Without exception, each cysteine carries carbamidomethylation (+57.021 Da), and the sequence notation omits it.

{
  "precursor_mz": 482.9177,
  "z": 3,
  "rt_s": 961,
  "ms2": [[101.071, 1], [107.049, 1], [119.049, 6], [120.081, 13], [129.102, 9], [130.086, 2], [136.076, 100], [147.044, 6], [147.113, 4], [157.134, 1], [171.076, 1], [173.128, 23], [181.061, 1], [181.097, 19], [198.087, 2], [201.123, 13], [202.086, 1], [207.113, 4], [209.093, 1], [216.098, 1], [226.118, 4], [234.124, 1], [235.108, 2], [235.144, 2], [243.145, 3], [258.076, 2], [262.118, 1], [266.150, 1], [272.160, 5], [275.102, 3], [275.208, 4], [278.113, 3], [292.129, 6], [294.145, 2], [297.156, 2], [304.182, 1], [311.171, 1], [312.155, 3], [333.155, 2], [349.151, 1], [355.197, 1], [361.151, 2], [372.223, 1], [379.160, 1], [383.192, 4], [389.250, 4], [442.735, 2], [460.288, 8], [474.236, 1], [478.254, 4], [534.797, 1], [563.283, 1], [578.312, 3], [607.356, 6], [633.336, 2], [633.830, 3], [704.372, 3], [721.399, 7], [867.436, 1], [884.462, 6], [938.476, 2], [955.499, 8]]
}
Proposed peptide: YQSLAYNFANKK (0.99)
Mods: none | Calculated monoisotopic mass: 1445.7303 Da | Order taken from the database: Y1-Q2
Peak annotations: {"y1": 147.113, "y2": 275.208, "y3": 389.250, "y4": 460.288, "y5": 607.356, "y5²⁺": 304.182, "y6": 721.399, "y7": 884.462, "y7²⁺": 442.735, "y8": 955.499, "y8²⁺": 478.254, "y9²⁺": 534.797, "y10²⁺": 578.312, "b2": 292.129, "b3": 379.160, "b5": 563.283, "y1-H2O": 129.102, "y1-NH3": 130.086, "y3-NH3": 372.223, "y6-NH3": 704.372, "y7-NH3": 867.436, "y8-NH3": 938.476, "y11-H2O²⁺": 633.336, "y11-NH3²⁺": 633.830, "b2-NH3": 275.102, "b3-H2O": 361.151, "b4-H2O": 474.236, "int(SL-CO)": 173.128, "int(QS-H2O)": 198.087, "int(SL)": 201.123, "int(AY-CO)": 207.113, "int(QS)": 216.098, "int(NF-CO)": 234.124, "int(AY)": 235.108, "int(NK)": 243.145, "int(NF)": 262.118, "int(SLA)": 272.160, "int(YN)": 278.113, "int(NFA)": 333.155, "int(AYN)": 349.151, "imm Q": 101.071, "imm F": 120.081, "imm Y": 136.076}

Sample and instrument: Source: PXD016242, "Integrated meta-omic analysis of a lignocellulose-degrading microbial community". Sample conditions: organism: SEM1b microbial consortium (Ruminiclostridium thermocellum, Coprothermobacter proteolyticus, Methanothermobacter thermautotrophicus and others); material: cells from culture; medium: spruce cellulose medium; time: 13 h. Enzyme: trypsin. The fragmentation method was HCD, and the measurements were made on Q Exactive.